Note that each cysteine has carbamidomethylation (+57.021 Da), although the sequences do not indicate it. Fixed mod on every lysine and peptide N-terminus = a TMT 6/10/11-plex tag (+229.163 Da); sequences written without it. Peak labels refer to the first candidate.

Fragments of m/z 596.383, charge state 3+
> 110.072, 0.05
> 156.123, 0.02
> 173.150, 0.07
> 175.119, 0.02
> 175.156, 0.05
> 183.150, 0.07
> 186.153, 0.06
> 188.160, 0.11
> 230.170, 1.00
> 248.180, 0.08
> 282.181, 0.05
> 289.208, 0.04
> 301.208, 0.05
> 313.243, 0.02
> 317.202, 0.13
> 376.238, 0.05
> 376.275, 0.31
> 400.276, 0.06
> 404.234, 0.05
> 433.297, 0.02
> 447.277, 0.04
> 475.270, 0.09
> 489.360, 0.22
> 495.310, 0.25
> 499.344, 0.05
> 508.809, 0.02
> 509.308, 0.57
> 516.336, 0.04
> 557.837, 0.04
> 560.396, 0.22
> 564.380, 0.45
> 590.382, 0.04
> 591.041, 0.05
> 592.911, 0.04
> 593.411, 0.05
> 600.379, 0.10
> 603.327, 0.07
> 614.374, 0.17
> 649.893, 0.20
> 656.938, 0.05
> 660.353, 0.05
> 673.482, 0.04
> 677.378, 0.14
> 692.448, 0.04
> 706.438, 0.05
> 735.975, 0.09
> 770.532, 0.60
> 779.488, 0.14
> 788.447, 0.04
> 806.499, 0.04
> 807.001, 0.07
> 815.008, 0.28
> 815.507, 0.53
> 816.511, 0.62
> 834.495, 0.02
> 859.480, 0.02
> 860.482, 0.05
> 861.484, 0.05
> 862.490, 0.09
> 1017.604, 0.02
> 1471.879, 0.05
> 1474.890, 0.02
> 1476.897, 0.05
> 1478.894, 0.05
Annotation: 376.28 -> y1 | 489.36 -> y2 | 560.40 -> y3 | 673.48 -> y4 | 770.53 -> y5 | 592.91 -> y7(2+) | 656.94 -> y8(2+) | 735.98 -> y10(2+) | 317.20 -> b1 | 404.23 -> b2 | 475.27 -> b3 | 603.33 -> b4 | 660.35 -> b5 | 1017.60 -> b6 | 509.31 -> b6(2+) | 557.84 -> b7(2+) | 614.37 -> b8(2+) | 649.89 -> b9(2+) | 706.44 -> b10(2+) | 289.21 -> a1 | 376.24 -> a2 | 447.28 -> a3 | 590.38 -> precursor-H2O(3+) | 282.18 -> internal-PLA | 230.17 -> cleaved tag | 593.41 -> y7(2+) M+1
Assignment: SSAQGKPLALK, very strong, 99%
Mods: only the fixed ones
Formula: C72[13C]12H146N17[15N]3O21
Calculated monoisotopic mass: 1786.1285 Da
Intensity explained: 52%
Cleavages seen: 10 of 10
Precursor neutral mass: 1786.127 Da
Order not fixed by the main ion series: none

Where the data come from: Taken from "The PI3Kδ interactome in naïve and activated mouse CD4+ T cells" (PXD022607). Organism of origin: Mus musculus. Sample details: material: CD4+ T cell blasts; extract: streptavidin affinity purification; mixed: p110δ-AviTag vs control pull-down, unstimulated vs TCR-stimulated. Proteolysis was carried out with trypsin. MS2 spectra: HCD, acquired on Q Exactive Plus.